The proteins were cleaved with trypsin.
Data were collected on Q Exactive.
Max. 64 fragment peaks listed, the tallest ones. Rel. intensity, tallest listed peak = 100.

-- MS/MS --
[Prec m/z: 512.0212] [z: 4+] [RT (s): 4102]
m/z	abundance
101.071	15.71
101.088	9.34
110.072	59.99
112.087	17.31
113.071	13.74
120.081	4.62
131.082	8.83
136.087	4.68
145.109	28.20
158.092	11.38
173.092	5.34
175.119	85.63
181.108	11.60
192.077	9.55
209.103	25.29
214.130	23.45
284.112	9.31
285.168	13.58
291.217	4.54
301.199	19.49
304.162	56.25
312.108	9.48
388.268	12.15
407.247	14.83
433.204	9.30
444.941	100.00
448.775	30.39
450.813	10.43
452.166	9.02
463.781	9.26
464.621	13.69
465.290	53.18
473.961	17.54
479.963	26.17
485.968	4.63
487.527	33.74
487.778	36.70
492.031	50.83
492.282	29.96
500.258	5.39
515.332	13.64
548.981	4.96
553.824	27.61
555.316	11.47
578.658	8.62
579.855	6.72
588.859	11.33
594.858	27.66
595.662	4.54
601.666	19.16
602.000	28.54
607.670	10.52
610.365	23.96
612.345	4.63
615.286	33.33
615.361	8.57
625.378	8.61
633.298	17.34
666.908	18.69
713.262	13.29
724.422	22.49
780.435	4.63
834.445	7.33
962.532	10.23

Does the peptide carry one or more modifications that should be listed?
Yep: an iTRAQ 4-plex tag on the N-terminus, phosphorylation on S1, an iTRAQ 4-plex tag on K8 and an iTRAQ 4-plex tag on K9.

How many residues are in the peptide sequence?
The peptide has 13 residues.

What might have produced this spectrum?
[iTRAQ4plex]-S[Phospho]ASQDLIK[iTRAQ4plex]K[iTRAQ4plex]EEER, 99%

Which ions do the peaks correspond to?
444.94 (y8+++), 175.12 (y1), 304.16 (y2), 487.78 (p-H3PO4++++ M+1), 487.53 (p-H3PO4++++), 615.29 (b5-H3PO4), 145.11 (tag ion), 553.82 (y6++), 610.37 (y7++), 724.42 (y9++), 666.91 (y8++), 112.09 (R-NH3 immonium), 101.07 (Q immonium), 407.25 (y7+++), 285.17 (b2-H3PO4), 713.26 (b5), 158.09 (y1-NH3), 312.11 (b1), 284.11 (a1), 433.20 (y3), 452.17 (b3-H2O), 578.66 (y12+++), 834.45 (y5), 500.26 (b4-H3PO4)

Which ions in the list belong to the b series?
b1 and b5.